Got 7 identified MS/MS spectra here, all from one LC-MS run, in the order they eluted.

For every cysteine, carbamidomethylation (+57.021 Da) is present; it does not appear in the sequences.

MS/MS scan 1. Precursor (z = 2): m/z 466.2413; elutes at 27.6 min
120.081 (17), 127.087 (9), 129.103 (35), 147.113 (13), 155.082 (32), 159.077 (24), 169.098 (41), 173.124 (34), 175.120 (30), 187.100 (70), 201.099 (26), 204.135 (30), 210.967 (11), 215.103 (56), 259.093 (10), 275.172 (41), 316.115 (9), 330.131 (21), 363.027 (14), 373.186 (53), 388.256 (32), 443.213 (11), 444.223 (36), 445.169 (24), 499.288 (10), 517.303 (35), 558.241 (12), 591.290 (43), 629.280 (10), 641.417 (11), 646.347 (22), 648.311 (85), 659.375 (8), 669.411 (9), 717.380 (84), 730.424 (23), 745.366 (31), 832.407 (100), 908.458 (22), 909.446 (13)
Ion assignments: 147.11 is y1 | 204.14 is y2 | 275.17 is y3 | 388.26 is y4 | 517.30 is y5 | 646.35 is y6 | 717.38 is y7 | 832.41 is y8 | 215.10 is b2 | 129.10 is y1-H2O | 499.29 is y5-H2O | 316.12 is int. DAE | 330.13 is int. AEE | 443.21 is int. AEEL
Match: VDAEELAGK
Confidence: very strong, 99%
Other candidates: none
Precursor error: +2.4 ppm | Order not fixed by the main ion series: none

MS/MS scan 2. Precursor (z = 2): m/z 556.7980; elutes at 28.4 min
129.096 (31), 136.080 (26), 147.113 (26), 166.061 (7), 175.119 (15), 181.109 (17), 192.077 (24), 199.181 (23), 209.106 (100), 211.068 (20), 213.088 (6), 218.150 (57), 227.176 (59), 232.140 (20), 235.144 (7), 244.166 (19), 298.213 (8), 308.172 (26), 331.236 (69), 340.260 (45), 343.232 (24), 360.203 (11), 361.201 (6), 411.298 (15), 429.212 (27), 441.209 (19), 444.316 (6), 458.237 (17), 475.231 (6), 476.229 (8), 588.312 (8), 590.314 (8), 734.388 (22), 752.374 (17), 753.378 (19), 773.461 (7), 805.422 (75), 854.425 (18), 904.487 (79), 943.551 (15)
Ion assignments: 175.12 is y1 | 232.14 is y2 | 458.24 is y4 | 734.39 is y6 | 805.42 is y7 | 904.49 is y8 | 209.11 is b2 | 308.17 is b3 | 441.21 is y4-NH3 | 361.20 is b4-H2O | 181.11 is a2
Match: AHVAYLPEGR
Confidence: very strong, 99%
Other candidates: none
Precursor error: +3.6 ppm | Order not fixed by the main ion series: A1-H2, Y5-L6, P7-E8

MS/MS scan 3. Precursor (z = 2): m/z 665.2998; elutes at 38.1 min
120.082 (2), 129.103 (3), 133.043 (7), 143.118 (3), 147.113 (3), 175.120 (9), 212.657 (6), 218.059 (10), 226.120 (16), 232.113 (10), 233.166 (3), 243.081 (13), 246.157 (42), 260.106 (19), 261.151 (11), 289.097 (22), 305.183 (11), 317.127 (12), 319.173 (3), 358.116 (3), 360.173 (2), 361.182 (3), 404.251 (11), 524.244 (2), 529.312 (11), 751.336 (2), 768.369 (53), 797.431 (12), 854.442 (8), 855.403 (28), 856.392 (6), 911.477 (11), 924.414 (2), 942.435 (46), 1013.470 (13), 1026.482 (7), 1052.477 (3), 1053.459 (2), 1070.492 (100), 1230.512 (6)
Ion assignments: 175.12 is y1 | 246.16 is y2 | 361.18 is y3 | 524.24 is y4 | 768.37 is y6 | 855.40 is y7 | 942.44 is y8 | 1013.47 is y9 | 1070.49 is y10 | 1230.51 is y11 | 260.11 is b2 | 317.13 is b3 | 751.34 is y6-NH3 | 924.41 is y8-H2O | 1052.48 is y10-H2O | 1053.46 is y10-NH3 | 232.11 is a2 | 218.06 is int. CG | 289.10 is int. CGA | 120.08 is Imm-F | 133.04 is Imm-C(cam)
Match: VCGASSPFYDAR
Confidence: very strong, 99%
Other candidates: none
Precursor error: +2.3 ppm | Order not fixed by the main ion series: P7-F8

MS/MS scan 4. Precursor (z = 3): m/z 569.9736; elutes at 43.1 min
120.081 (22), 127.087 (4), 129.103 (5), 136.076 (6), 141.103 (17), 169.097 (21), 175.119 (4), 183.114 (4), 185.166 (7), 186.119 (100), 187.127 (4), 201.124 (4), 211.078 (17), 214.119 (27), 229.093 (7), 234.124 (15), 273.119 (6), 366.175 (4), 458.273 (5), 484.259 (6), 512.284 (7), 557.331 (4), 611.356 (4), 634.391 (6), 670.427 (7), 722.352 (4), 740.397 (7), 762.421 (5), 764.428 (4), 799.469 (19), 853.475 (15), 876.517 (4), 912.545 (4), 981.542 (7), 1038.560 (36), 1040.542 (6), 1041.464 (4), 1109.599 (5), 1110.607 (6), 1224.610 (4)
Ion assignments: 512.28 is y4 | 611.36 is y5 | 740.40 is y6 | 853.48 is y7 | 981.54 is y9 | 1038.56 is y10 | 1109.60 is y11 | 214.12 is b2 | 129.10 is y1-H2O | 273.12 is int. SAN | 366.18 is int. EVH | 1110.61 is y11 isotope
Match: NVISANAGGAIEVHDLK
Confidence: very strong, 99%
Other candidates: none
Precursor error: +2.2 ppm | Order not fixed by the main ion series: N1-V2, I3-N6, G9-A10, H14-K17

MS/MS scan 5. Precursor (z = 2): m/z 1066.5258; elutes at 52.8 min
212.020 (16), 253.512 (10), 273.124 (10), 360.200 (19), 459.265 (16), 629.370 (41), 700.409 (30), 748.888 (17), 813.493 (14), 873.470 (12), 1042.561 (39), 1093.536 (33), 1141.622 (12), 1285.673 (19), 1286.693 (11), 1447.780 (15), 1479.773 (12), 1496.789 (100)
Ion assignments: 360.20 is y3 | 459.27 is y4 | 629.37 is y6 | 700.41 is y7 | 813.49 is y8 | 1042.56 is y10 | 1141.62 is y11 | 1285.67 is y13 | 1496.79 is y15 | 748.89 is y15²⁺ | 1479.77 is y15-NH3
Match: YAEGTNPNGSVNDIAGIVNAR
Confidence: strong, 90%
Other candidates: none
Precursor error: +3.6 ppm | Order not fixed by the main ion series: Y1-N6, P7-N8, G9-S10, N12-D13, G16-I17, N19-R21

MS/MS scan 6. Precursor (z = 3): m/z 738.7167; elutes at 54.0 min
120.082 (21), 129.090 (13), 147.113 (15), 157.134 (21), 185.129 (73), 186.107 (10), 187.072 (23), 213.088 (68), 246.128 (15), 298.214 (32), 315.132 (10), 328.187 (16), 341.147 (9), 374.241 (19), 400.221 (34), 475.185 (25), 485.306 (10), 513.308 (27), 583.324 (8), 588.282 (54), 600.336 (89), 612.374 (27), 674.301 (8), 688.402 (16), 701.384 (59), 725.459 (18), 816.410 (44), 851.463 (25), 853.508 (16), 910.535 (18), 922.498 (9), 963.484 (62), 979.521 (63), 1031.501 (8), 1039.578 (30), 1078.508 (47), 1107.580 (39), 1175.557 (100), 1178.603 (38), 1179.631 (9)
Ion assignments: 147.11 is y1 | 374.24 is y3 | 600.34 is y5 | 701.38 is y6 | 816.41 is y7 | 963.48 is y8 | 1078.51 is y9 | 1175.56 is y10 | 588.28 is y10²⁺ | 400.22 is b4 | 513.31 is b5 | 612.37 is b6 | 725.46 is b7 | 853.51 is b9 | 910.54 is b10 | 1039.58 is b11 | 485.31 is a5 | 187.07 is int. GE | 213.09 is int. PD | 315.13 is int. GAGE | 328.19 is int. DVI | 341.15 is int. PEN | 475.19 is int. PDFD | 120.08 is Imm-F
Match: GKDVIVLGAGEPDFDTPENIK
Confidence: very strong, 99%
Other candidates: none
Precursor error: +3.0 ppm | Order not fixed by the main ion series: G1-V4, G8-A9, P17-E18, N19-I20

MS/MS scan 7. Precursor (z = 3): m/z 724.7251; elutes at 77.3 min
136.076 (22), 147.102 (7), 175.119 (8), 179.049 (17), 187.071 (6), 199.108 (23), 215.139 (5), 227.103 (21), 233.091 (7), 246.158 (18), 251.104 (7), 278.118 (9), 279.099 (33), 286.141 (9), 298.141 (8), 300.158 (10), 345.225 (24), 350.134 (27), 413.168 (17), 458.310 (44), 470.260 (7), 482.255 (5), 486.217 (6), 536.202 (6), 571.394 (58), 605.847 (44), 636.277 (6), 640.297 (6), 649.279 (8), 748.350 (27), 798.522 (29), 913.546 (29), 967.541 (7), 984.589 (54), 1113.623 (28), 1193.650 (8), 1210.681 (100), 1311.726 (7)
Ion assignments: 175.12 is y1 | 246.16 is y2 | 345.23 is y3 | 458.31 is y4 | 571.39 is y5 | 798.52 is y7 | 913.55 is y8 | 984.59 is y9 | 1113.62 is y10 | 1210.68 is y11 | 605.85 is y11²⁺ | 1311.73 is y12 | 279.10 is b2 | 350.13 is b3 | 649.28 is b6 | 748.35 is b7 | 1193.65 is y11-NH3 | 251.10 is a2 | 187.07 is int. DA | 199.11 is int. TP | 215.14 is int. LT | 227.10 is int. PE | 286.14 is int. DAV | 298.14 is int. PEA | 300.16 is int. DAI | 413.17 is int. PEAD | 640.30 is int. PEADNL | 136.08 is Imm-Y
Match: YDAIDAVLTPEADNLLLVAR
Confidence: very strong, 99%
Other candidates: none
Precursor error: +2.8 ppm | Order not fixed by the main ion series: Y1-D2, I4-A6, N14-L15

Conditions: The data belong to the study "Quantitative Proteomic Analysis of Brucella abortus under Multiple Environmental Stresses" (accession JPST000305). Sample species: Brucella abortus. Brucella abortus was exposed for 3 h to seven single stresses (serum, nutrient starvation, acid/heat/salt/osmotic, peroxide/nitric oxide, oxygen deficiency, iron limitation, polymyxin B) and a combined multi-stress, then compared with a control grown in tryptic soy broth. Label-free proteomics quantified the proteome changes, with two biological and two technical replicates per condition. Sample conditions: strain: 104-M; material: cells. Cleaved with trypsin. The spectra were recorded on Q Exactive.